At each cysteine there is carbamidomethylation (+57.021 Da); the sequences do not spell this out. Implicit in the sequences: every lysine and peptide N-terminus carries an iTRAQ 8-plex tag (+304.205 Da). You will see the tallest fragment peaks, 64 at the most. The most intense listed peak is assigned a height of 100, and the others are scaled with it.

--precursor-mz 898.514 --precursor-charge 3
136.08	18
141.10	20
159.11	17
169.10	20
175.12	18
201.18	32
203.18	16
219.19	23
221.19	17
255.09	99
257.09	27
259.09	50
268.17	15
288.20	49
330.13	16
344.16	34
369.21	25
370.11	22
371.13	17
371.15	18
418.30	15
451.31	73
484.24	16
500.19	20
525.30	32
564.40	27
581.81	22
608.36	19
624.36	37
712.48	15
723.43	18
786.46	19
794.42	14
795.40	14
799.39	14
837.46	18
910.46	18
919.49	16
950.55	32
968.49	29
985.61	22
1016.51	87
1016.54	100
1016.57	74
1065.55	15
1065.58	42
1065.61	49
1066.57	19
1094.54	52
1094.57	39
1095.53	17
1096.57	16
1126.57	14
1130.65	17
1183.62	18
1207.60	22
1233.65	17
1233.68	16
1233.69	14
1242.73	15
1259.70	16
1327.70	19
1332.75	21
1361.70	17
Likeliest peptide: GYVVNLDPAVMTLPFAANIDIR
Est. probability: 0.99
PTMs: only the fixed ones; Elemental formula: C116[13C]7H197N30[15N]O34S; Monoisotopic mass: 2692.4565 Da; Share of listed intensity explained: 25%; Organism: Arachis hypogaea; Precursor neutral mass: 2692.520 Da
Peak identities: 136.08 -> Imm-Y | 175.12 -> y1 | 288.20 -> y2 | 525.30 -> b2 | 624.36 -> b3 | 723.43 -> b4 | 837.46 -> b5 | 919.49 -> y8 | 950.55 -> b6 | 1016.54 -> y9 | 1065.58 -> b7 | 1233.68 -> b9 | 1332.75 -> b10 | 1361.70 -> y12

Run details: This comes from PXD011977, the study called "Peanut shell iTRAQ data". Organism: Arachis hypogaea. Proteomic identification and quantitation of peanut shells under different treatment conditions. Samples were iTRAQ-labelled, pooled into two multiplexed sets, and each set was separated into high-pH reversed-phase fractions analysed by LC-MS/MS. The proteins were cleaved with trypsin. Spectrometer: TripleTOF 5600.